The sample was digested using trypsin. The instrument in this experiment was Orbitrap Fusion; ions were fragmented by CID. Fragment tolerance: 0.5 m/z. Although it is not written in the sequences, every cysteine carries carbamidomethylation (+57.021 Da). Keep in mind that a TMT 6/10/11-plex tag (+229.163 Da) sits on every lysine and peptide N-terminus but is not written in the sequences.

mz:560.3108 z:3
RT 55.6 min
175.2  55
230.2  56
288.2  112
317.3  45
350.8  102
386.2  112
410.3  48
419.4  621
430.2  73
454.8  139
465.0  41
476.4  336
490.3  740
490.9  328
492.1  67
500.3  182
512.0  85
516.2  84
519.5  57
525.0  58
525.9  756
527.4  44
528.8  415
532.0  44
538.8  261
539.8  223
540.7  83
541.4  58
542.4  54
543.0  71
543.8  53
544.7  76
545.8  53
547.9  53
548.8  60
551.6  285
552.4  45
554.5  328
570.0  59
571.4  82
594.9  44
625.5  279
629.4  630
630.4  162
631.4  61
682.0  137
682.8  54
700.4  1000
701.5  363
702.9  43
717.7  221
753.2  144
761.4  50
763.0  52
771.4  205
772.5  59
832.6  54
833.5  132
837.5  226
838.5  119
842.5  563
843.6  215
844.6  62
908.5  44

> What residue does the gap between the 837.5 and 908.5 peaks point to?
Gap: 71.0 | Match: alanine (A) | Residue mass: 71.0

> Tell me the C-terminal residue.
R (arginine).

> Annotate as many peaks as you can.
{"175.2": "y1+", "317.3": "y3+", "350.8": "y7++", "386.2": "b6++", "419.4": "y8++", "430.2": "y4+", "454.8": "y9++", "490.3": "y10++ or b8++", "500.3": "b3+", "525.9": "b9++", "554.5": "precursor-H2O+++", "571.4": "b4+", "625.5": "b11++", "629.4": "y6+", "630.4": "y6+ isotope", "682.0": "b12++", "700.4": "y7+ or b5+", "717.7": "b13++", "753.2": "b14++", "771.4": "b6+", "772.5": "b6+ isotope", "837.5": "y8+", "838.5": "y8+ isotope", "842.5": "b7+", "843.6": "b7+ isotope", "908.5": "y9+"}

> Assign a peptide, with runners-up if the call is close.
AAQAEAAHAAQLAAR
Reliability: very strong, 99%
Also possible: none close